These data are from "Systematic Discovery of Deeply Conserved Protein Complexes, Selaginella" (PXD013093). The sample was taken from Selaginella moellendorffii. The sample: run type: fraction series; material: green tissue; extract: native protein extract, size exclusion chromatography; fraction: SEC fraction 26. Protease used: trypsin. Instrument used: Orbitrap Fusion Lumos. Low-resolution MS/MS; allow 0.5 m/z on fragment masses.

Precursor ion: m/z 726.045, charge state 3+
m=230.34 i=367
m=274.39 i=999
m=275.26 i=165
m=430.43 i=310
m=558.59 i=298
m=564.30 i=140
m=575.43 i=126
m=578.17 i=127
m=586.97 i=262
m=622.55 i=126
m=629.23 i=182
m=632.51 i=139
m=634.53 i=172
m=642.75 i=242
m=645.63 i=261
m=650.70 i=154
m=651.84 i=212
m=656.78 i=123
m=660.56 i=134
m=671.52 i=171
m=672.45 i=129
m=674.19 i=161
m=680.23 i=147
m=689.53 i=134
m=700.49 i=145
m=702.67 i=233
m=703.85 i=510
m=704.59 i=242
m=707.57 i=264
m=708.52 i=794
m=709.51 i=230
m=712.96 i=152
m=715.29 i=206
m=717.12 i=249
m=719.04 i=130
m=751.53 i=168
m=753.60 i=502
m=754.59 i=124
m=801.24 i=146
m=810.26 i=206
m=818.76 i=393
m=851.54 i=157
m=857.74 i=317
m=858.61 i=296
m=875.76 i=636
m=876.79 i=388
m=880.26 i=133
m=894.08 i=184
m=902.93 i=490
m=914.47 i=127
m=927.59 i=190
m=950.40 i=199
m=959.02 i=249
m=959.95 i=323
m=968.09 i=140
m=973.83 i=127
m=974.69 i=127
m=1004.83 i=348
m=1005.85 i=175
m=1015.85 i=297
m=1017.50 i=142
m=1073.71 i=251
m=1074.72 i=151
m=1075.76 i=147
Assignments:
430.43 → y4
558.59 → y5
818.76 → y7
875.76 → y8
1004.83 → y9
660.56 → y12²⁺
1073.71 → b9
586.97 → b10²⁺
680.23 → b12²⁺
753.60 → b13²⁺
810.26 → b14²⁺
927.59 → b8-NH3
578.17 → b10-H2O²⁺
801.24 → b14-H2O²⁺
857.74 → y8-H2O or b7
876.79 → y8 iso1
1005.85 → y9 iso1
1074.72 → b9 iso1
Ranked matches: {"ELPQM(+15.99)IESEVEGFIQGLLK": "90%"}
Modifications: oxidation on M5 | Theoretical neutral mass: 2175.1133 Da | Explained intensity: 32% | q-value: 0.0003 | Organism: Selaginella moellendorffii | Precursor neutral mass: 2175.113 Da